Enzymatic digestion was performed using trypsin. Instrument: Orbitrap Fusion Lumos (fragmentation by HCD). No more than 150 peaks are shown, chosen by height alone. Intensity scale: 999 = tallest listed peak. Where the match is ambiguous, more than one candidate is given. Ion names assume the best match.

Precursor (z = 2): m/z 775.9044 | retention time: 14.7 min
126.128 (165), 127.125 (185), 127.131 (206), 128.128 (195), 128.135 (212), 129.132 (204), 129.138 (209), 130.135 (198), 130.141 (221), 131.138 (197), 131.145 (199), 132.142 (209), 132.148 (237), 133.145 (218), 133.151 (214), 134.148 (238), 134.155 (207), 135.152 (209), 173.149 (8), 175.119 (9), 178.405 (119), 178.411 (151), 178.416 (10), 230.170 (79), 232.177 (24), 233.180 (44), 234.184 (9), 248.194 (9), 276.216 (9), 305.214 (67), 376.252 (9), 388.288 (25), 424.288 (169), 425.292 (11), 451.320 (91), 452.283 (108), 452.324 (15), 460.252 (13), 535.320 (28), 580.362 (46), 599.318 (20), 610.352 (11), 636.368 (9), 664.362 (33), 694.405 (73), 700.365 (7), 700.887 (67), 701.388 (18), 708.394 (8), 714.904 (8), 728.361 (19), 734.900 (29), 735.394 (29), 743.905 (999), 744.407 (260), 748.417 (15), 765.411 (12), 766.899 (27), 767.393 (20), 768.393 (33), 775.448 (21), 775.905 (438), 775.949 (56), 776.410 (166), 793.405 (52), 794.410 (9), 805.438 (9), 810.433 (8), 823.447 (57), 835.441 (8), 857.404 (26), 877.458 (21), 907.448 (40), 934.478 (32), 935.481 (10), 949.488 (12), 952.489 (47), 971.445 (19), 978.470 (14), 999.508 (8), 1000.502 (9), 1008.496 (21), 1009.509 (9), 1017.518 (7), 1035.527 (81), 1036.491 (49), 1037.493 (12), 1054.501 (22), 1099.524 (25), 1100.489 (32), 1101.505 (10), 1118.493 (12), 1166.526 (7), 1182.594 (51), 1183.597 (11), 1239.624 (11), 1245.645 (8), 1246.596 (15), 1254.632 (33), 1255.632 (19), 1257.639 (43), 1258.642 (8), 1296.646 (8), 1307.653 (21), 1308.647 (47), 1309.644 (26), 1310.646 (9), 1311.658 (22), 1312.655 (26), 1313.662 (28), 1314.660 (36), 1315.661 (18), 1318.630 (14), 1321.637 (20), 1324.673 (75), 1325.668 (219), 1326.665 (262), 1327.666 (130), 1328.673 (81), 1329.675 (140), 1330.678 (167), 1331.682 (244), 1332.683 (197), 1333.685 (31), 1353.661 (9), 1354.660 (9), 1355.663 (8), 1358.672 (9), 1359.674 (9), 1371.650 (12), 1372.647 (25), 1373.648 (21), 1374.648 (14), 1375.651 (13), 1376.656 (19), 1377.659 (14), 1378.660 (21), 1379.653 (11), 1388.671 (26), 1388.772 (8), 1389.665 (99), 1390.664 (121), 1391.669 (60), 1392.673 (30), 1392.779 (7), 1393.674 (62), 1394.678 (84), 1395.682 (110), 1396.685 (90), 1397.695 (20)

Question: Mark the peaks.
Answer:
- reporter, 126.128
- reporter, 127.125
- reporter, 127.131
- reporter, 128.128
- reporter, 128.135
- reporter, 129.132
- reporter, 129.138
- reporter, 130.135
- reporter, 130.141
- reporter, 131.138
- reporter, 131.145
- reporter, 132.142
- reporter, 132.148
- reporter, 133.145
- reporter, 133.151
- reporter, 134.148
- reporter, 134.155
- reporter, 135.152
- whole tag, 305.214
- a1, 424.288
- a1 13C, 425.292
- y1, 451.320
- b1, 452.283
- y1 13C, 452.324
- b2-CH4SO, 535.320
- y2, 580.362
- b2, 599.318
- b3-CH4SO, 664.362
- y3, 694.405
- a3, 700.365
- b3, 728.361
- p-CH4SO^2, 743.905
- p-CH4SO^2 13C, 744.407
- p-H2O^2, 766.899
- p^2, 775.905
- p^2 13C, 776.410
- b4-CH4SO, 793.405
- b4-CH4SO 13C, 794.410
- y4-H2O, 805.438
- y4, 823.447
- b4, 857.404
- b5-CH4SO, 907.448
- y5-H2O, 934.478
- y5-H2O 13C, 935.481
- y5, 952.489
- b5, 971.445
- y6-CH4SO, 1035.527
- b6-CH4SO, 1036.491
- b6-CH4SO 13C, 1037.493
- y6, 1099.524
- b6, 1100.489

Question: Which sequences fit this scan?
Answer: (tmtpro)-FM(ox)EENEK(tmtpro) [99%]

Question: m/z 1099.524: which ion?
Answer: The identity of the m/z 1099.524 peak is y6: the last 6 residues (MEENEK), charge 1+.

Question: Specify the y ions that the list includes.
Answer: y1, y2, y3, y4, y5 and y6.

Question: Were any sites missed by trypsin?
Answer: Count: 0.